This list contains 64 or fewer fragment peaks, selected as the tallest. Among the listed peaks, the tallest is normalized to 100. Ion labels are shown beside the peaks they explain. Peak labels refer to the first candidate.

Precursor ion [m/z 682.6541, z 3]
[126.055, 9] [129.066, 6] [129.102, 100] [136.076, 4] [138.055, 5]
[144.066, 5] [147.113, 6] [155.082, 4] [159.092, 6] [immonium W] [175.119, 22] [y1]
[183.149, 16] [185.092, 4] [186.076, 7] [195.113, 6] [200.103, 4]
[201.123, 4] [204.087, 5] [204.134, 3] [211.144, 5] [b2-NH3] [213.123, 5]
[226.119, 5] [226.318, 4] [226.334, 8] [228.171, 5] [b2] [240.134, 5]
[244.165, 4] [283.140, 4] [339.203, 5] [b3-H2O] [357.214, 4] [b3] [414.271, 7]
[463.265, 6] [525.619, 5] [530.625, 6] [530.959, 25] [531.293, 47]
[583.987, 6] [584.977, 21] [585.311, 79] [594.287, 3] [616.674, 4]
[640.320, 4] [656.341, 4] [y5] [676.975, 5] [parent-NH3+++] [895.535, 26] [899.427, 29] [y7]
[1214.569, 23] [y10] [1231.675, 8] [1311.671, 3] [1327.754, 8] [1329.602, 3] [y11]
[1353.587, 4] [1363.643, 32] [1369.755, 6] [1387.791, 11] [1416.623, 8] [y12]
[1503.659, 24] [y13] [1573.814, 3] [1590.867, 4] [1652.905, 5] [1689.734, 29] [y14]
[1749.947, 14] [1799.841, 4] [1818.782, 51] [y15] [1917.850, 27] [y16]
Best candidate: KVEWSSDTVDNEHMGRR
Reliability: confident
Formula: C84H132N28O30S | Theoretical neutral mass: 2044.9385 Da | Intensity explained: 31% | Bond coverage: 10 of 16 | Organism: Rattus norvegicus | Residues whose order the peaks leave open: T8-D10, N11-E12, H13-R16

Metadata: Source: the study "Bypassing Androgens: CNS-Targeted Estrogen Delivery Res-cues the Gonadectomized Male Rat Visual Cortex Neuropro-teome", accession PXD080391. The biological source of the sample is Rattus norvegicus. Sample details: strain: Brown Norway; material: visual cortex; treatment: orchiectomy. The protein sample was treated with trypsin for digestion. The data come from Orbitrap Exploris 480.